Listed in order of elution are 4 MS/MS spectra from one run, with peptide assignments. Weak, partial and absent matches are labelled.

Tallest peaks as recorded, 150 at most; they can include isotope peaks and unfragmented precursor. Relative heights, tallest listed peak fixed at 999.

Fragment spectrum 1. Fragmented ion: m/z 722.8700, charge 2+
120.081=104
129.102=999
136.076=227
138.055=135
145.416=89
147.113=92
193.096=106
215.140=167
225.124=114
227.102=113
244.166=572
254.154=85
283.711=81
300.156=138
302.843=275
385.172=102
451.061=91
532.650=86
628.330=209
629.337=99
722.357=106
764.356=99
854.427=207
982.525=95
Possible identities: no peptide assigned
Precursor neutral mass: 1443.725 Da

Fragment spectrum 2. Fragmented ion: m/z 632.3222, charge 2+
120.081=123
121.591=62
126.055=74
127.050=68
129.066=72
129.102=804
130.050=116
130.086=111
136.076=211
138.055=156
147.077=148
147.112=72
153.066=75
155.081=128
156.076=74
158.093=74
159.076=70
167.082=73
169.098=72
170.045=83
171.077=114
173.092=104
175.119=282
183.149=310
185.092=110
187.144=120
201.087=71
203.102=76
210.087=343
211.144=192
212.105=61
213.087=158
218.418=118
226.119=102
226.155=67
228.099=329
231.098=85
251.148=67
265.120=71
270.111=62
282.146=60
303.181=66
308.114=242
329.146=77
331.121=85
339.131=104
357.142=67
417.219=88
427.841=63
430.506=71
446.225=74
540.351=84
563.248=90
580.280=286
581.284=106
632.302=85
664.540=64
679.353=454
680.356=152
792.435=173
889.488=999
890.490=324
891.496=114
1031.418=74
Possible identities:
1) GSTEPIVYNGAR - confident
Elemental formula: C54H86N16O19 | Precursor error: +3.4 ppm | Bonds covered: 7 of 11 | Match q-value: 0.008 | Precursor neutral mass: 1262.630 Da
Peak assignments: 127.050 = b2-H2O+, 136.076 = immonium Y, 158.093 = y1-NH3+, 175.119 = y1+, 228.099 = b3-H2O+, 303.181 = y3+, 357.142 = b4-H2O+, 417.219 = y4+, 580.280 = y5+, 581.284 = y5+ M+1, 679.353 = y6+, 680.356 = y6+ M+1, 792.435 = y7+, 889.488 = y8+, 890.490 = y8+ M+1, 891.496 = y8+ M+2

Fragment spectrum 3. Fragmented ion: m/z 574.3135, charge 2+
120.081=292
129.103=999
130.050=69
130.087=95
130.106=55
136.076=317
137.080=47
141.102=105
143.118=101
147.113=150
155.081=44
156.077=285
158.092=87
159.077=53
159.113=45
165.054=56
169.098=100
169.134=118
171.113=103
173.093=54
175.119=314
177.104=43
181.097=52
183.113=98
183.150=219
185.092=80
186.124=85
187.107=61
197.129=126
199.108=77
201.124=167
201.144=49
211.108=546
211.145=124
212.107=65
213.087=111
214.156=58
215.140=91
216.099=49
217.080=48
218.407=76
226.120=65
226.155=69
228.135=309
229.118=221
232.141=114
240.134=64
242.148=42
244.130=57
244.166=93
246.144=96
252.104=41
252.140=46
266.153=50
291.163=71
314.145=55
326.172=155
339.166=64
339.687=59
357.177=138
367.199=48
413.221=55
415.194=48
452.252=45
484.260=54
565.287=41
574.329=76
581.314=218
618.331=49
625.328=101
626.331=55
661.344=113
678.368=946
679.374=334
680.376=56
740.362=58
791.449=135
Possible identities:
1) [+42.0106]-SVQLPPATHR - confident
Elemental formula: C50H82N16O15 | Precursor error: -1.8 ppm | Bonds covered: 8 of 9 | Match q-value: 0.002 | Precursor neutral mass: 1146.612 Da
Peak assignments: 130.050 = b1+, 158.092 = y1-NH3+, 175.119 = y1+, 201.124 = a2+, 211.108 = b2-H2O+, 229.118 = b2+, 291.163 = y5++, 339.166 = b3-H2O+, 339.687 = y6++, 357.177 = b3+, 367.199 = int. PPAT, 413.221 = y3+, 452.252 = b4-H2O+, 484.260 = y4+, 581.314 = y5+, 661.344 = y6-NH3+, 678.368 = y6+, 679.374 = y6+ M+1, 680.376 = y6+ M+2, 791.449 = y7+

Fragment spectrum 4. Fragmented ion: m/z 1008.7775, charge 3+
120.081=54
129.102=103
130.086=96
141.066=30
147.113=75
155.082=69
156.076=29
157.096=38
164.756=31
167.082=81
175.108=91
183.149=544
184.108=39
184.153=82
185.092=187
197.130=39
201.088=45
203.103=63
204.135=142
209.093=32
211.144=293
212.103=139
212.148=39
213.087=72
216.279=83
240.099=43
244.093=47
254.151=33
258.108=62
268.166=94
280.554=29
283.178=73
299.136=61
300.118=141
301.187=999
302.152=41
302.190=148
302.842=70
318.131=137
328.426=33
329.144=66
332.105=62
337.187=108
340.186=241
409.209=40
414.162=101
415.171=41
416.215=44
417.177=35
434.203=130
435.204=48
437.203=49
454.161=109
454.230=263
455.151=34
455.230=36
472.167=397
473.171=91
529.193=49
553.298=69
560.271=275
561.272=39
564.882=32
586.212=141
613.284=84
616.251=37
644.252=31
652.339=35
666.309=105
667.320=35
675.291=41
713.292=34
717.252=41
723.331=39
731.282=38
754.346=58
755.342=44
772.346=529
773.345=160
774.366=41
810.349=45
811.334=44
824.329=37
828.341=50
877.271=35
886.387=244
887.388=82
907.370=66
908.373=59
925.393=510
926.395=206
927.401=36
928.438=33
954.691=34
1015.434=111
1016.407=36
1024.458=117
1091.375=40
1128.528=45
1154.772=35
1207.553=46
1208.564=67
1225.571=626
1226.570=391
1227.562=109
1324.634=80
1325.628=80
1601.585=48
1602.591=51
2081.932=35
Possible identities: unidentified
Precursor neutral mass: 3023.311 Da

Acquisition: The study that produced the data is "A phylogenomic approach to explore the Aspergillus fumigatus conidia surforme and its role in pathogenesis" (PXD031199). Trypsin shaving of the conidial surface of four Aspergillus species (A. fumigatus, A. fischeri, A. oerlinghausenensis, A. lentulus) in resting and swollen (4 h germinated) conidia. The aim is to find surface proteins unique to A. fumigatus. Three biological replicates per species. Experimental condition: material: conidial surface peptides (trypsin shaving); medium: potato dextrose agar. Protein digestion was performed with trypsin. Instrument | Q Exactive HF.